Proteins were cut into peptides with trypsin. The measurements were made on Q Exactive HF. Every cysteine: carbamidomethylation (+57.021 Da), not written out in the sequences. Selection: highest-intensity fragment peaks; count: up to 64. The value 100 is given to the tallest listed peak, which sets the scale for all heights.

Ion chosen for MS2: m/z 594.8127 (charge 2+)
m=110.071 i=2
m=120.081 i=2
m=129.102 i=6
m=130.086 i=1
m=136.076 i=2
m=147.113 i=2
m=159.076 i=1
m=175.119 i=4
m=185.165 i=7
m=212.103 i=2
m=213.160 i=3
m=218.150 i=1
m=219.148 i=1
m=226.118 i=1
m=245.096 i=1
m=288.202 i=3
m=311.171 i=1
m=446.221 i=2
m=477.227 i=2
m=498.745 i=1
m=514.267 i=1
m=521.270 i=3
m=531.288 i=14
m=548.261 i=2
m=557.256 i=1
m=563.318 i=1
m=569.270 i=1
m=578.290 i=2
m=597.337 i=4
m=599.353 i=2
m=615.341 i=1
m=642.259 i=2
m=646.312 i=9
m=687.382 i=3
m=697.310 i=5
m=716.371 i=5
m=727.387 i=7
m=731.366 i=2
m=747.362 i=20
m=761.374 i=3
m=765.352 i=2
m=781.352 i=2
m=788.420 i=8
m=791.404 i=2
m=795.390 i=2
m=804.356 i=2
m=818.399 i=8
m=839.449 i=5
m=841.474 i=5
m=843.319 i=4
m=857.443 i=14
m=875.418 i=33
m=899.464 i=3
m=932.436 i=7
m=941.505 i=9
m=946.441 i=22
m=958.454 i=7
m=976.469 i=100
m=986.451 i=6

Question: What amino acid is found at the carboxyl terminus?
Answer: Arginine [R].

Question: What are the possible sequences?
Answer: LVTGATDNEIR - 99%

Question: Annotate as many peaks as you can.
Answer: 175.12 = y1, 288.20 = y2, 531.29 = y4, 646.31 = y5, 747.36 = y6, 818.40 = y7, 875.42 = y8, 976.47 = y9, 213.16 = b2, 958.45 = y9-H2O, 185.17 = a2, 159.08 = int. TG

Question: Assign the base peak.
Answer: The ion y9 accounts for m/z 976.469: the last 9 residues (TGATDNEIR), charge 1+.